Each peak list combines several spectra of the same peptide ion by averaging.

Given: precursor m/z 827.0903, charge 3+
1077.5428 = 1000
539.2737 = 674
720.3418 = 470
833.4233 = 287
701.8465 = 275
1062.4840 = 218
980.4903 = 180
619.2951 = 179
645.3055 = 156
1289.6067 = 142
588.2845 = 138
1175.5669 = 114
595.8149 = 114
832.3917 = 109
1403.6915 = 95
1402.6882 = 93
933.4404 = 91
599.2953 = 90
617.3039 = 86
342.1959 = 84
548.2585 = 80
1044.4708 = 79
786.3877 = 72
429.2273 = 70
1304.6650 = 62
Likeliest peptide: VELSSTSQTEINLPFITADASGAK [99%]
PTMs: none
Calculated monoisotopic mass: 2478.2490 Da
Cleavages seen: 14 of 23
Explained peaks: 1077.54 [y11], 539.27 [y11^2], 720.34 [y8], 833.42 [y9], 1062.48 [b10], 980.49 [y10], 619.30 [y7], 645.31 [internal-PFITAD], 1289.61 [b12], 1175.57 [b11], 595.81 [y12^2], 832.39 [b8], 1403.69 [b13 M+1], 1402.69 [b13], 933.44 [b9], 599.30 [b6-H2O], 617.30 [b6], 342.20 [b3], 548.26 [y6], 1044.47 [b10-H2O], 429.23 [b4], 1304.67 [y13]

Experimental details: Organism of origin: Zea mays. Ions fragmented via CID.